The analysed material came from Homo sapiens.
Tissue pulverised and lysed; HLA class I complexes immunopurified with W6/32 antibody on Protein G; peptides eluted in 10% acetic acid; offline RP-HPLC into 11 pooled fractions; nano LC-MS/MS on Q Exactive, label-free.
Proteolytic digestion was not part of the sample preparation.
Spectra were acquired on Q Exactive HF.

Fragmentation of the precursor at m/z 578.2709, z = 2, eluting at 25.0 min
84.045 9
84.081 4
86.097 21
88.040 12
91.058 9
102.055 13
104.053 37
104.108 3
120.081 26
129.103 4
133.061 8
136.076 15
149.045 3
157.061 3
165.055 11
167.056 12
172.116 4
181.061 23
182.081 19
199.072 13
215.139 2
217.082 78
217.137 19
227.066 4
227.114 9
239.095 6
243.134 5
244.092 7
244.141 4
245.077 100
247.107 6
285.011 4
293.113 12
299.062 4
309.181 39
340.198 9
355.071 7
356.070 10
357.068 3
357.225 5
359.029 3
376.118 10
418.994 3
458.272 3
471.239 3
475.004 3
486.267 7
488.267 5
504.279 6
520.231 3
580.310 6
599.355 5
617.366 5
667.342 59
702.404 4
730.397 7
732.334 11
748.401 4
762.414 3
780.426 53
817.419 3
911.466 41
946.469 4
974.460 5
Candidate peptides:
1. EDFPSLREY, 95%
Modified residues: none
Mass error: +2.5 ppm
Bond coverage: 4 of 8
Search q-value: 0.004
Species: Homo sapiens
Precursor neutral mass: 1154.527 Da
Peak annotations:
84.045 → immonium E-H2O
86.097 → immonium L/I
88.040 → immonium D
102.055 → a1
120.081 → immonium F
136.076 → immonium Y
182.081 → y1
217.082 → a2
227.066 → b2-H2O
245.077 → b2
293.113 → y2-H2O
357.225 → int. SLR
486.267 → int. SLRE
580.310 → y4
667.342 → y5
911.466 → y7
946.469 → a8
974.460 → b8